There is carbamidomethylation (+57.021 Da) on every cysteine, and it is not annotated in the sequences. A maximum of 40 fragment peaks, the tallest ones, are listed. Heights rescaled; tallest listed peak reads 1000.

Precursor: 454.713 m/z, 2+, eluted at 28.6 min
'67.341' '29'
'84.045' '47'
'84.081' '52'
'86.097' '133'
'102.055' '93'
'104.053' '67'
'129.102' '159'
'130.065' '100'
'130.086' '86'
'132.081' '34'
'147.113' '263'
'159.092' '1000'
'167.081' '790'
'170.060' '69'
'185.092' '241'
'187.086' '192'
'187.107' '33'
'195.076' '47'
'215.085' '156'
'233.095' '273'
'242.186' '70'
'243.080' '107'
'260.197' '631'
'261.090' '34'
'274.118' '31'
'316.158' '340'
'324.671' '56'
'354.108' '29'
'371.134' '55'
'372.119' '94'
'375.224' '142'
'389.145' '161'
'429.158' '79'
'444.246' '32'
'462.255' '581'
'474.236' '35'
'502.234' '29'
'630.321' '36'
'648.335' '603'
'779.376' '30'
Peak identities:
147.113: y1 +K
260.197: y2 +L
375.224: y3 +D
462.255: y4 +S
648.335: y5 +W
324.671: y5++
779.376: y6 +M
261.090: b2 +EM
129.102: y1-H2O
130.086: y1-NH3
242.186: y2-H2O
444.246: y4-H2O
630.321: y5-H2O
316.158: y5-NH3++
243.080: b2-H2O
429.158: b3-H2O
102.055: a1
233.095: a2
274.118: WS internal
371.134: WSD-H2O internal
389.145: WSD internal
84.045: Imm-E-H2O
84.081: Imm-K-NH3
86.097: Imm-L/I
104.053: Imm-M
159.092: Imm-W
Candidates:
- EMWSDLK [99%]
Matched intensity: 73%; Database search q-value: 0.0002; Protein match: acid phosphatase (NEZAVI_LOCUS8492, A0A9P0MQG2); Organism: Nezara viridula; Residues whose order the peaks leave open: none

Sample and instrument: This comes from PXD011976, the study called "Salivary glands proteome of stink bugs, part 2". The sample was sourced from Nezara viridula. Experimental condition: material: salivary glands; sex and stage: mature female; extract: soluble protein extract, trypsin digest. The enzyme used for digestion was trypsin. Instrument of acquisition: Q Exactive Plus.